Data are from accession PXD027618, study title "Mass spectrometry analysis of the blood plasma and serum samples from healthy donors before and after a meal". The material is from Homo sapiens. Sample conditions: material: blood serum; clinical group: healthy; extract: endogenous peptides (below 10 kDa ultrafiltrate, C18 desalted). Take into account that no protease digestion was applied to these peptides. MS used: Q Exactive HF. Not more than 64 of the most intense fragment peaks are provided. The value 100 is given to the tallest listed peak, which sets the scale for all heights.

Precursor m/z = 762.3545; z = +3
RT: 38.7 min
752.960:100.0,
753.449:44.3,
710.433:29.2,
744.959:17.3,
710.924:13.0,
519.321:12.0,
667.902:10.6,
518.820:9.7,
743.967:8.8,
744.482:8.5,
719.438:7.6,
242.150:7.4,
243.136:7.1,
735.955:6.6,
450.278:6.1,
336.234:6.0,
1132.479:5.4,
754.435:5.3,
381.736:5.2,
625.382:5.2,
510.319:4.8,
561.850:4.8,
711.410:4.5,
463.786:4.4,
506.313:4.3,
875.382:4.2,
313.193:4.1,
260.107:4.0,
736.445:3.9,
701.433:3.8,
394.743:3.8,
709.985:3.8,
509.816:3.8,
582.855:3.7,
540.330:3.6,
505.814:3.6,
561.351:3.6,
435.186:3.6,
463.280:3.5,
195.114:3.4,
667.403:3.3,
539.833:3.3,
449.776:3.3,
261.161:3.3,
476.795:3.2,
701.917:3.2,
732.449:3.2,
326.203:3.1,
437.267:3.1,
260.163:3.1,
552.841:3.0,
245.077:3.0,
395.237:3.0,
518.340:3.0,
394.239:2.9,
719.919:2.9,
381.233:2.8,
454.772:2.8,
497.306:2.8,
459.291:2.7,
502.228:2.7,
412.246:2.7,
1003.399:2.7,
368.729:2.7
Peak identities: 459.291 y4
ID: FGLEGDEESTMLEDSVSPKKS (confidence 60%)